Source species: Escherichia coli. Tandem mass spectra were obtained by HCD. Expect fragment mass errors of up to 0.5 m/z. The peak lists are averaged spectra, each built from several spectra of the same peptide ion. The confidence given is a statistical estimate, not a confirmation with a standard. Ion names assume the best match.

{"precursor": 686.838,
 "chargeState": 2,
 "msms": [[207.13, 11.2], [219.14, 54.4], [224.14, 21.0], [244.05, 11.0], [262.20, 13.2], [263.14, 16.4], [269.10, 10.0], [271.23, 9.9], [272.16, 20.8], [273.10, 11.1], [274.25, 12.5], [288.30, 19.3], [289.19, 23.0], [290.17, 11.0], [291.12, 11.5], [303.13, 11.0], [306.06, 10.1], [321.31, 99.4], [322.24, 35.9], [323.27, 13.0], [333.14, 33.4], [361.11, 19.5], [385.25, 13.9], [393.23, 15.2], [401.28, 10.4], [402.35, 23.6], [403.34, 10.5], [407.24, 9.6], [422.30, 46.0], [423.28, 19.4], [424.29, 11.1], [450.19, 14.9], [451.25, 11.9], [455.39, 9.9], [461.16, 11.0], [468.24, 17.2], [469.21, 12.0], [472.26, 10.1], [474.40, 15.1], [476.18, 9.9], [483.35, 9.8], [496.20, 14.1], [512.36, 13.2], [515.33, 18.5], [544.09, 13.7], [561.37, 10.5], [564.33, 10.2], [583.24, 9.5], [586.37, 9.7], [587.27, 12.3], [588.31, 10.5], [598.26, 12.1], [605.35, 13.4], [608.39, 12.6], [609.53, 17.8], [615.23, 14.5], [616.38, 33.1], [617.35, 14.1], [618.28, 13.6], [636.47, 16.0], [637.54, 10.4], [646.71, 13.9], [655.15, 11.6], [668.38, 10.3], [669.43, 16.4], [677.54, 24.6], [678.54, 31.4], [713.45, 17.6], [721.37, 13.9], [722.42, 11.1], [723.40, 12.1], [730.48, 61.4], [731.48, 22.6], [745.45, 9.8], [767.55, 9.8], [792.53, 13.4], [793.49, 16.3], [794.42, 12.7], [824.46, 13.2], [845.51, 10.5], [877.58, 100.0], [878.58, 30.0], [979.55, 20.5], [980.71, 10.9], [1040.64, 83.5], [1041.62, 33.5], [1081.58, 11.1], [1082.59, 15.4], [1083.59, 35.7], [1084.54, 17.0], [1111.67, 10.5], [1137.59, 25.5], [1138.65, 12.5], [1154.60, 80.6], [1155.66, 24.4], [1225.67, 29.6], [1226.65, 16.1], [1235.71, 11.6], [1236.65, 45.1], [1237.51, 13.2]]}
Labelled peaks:
y(2)	288.30
y(3)	402.35
y(4)	515.33
y(5)	616.38
y(6)	730.48
y(7)	877.58
y(8)	1040.64
y(9)	1154.60
y(10)	1225.67
b(2)	219.14
b(3)	333.14
b(4)	496.20
y(2)-NH3	271.23
y(3)-NH3	385.25
y(6)-NH3	713.45
y(9)-NH3	1137.59
a(4)	468.24
y(5) iso1	617.35
y(6) iso1	731.48
y(7) iso1	878.58
y(8) iso1	1041.62
y(9)-NH3 iso1	1138.65
y(9) iso1	1155.66
y(10) iso1	1226.65
Putative peptide: M(ox)ANYFNTLNLR, 99%
PTMs: oxidation on M1
Elemental formula: C60H93N17O18S
Intensity explained: 39%
Bond coverage: 9 of 10
Organism: Escherichia coli
Order not fixed by the main ion series: L10-R11